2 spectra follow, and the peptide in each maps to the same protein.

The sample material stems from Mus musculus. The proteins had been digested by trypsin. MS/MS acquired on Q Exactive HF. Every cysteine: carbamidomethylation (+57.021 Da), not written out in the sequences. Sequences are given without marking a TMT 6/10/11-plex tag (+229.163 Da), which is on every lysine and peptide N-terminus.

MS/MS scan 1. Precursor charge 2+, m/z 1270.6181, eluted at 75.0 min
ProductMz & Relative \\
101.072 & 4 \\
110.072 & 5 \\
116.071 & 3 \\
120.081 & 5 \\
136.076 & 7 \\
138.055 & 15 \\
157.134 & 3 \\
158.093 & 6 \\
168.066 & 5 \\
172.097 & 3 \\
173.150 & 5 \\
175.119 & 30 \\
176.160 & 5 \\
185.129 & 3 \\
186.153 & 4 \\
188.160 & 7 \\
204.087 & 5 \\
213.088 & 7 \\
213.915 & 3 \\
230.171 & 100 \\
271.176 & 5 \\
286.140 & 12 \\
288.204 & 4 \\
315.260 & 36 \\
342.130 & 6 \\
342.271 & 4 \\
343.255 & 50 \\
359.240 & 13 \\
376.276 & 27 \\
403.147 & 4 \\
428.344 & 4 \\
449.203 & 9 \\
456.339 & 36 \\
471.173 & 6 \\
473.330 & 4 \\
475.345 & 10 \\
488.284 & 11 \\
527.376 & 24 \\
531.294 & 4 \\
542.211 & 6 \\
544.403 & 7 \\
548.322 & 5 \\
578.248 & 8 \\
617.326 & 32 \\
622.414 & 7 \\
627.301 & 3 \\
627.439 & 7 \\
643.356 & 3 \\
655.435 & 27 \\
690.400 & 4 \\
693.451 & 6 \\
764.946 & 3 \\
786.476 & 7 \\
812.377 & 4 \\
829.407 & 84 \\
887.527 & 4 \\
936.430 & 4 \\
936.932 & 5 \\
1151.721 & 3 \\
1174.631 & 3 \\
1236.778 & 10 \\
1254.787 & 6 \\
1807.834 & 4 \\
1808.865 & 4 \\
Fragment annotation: y1 175.12, y2 288.20, y3 359.24, y4 488.28, y5 617.33, y7 829.41, b1 343.26, b2 456.34, b3 527.38, b4 655.44, b5 786.48, b6 887.53, b9 1174.63, b14 1808.87, y1-NH3 158.09, y2-NH3 271.18, y7-NH3 812.38, a1 315.26, a2 428.34, a4 627.44, internal LA-CO 157.13, internal LA 185.13, internal DP 213.09, internal PDE 342.13, internal PDEE 471.17, internal PDEEA 542.21, imm Q 101.07, imm Y 136.08, tag ion 230.17
Leading candidate: ILAQMTGTEYMQDPDEEALR (99%)

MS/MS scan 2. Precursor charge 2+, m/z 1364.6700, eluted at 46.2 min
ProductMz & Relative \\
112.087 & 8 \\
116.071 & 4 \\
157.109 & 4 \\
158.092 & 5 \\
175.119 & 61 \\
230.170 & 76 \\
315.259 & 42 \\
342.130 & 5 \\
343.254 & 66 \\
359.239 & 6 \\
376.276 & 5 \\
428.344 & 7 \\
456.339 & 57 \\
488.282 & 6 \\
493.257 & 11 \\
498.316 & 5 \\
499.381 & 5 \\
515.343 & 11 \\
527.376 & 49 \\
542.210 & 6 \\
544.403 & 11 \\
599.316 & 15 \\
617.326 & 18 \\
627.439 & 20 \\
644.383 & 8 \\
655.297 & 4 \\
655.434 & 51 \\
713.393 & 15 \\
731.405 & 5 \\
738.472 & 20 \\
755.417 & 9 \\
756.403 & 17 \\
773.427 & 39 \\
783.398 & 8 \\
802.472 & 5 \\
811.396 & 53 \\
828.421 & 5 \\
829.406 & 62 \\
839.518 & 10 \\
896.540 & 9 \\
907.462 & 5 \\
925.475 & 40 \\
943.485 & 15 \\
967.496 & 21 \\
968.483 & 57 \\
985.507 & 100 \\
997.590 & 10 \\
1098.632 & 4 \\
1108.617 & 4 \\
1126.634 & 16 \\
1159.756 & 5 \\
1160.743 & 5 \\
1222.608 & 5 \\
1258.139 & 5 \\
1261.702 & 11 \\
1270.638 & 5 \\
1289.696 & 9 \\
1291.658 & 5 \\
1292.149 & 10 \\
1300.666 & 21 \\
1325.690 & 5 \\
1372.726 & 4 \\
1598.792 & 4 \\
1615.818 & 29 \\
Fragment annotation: y1 175.12, y4 515.34, y5 644.38, y6 773.43, y8 985.51, b1 343.25, b2 456.34, b3 527.38, b4 655.43, b5 802.47, y1-H2O 157.11, y1-NH3 158.09, y4-NH3 498.32, y6-H2O 755.42, y6-NH3 756.40, y8-H2O 967.50, y8-NH3 968.48, b5-CH4SO 738.47, b6-CH4SO 839.52, b7-CH4SO 896.54, b8-CH4SO 997.59, b9-CH4SO 1126.63, b10-CH4SO 1289.70, a1 315.26, a2 428.34, a3 499.38, a4 627.44, internal PDE 342.13, internal PDEEA 542.21, internal PDEEAL 655.30, imm R-NH3 112.09, tag ion 230.17
Leading candidate: ILAQM[Oxidation]TGTEYM[Oxidation]QDPDEEALRR (99%)

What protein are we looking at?
LIM domain-binding protein 3 (Ldb3, Q9JKS4).

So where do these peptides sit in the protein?
ILAQMTGTEYMQDPDEEALR (274-293), ILAQMTGTEYMQDPDEEALRR (274-294).

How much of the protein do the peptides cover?
21 of 723 residues covered (3%).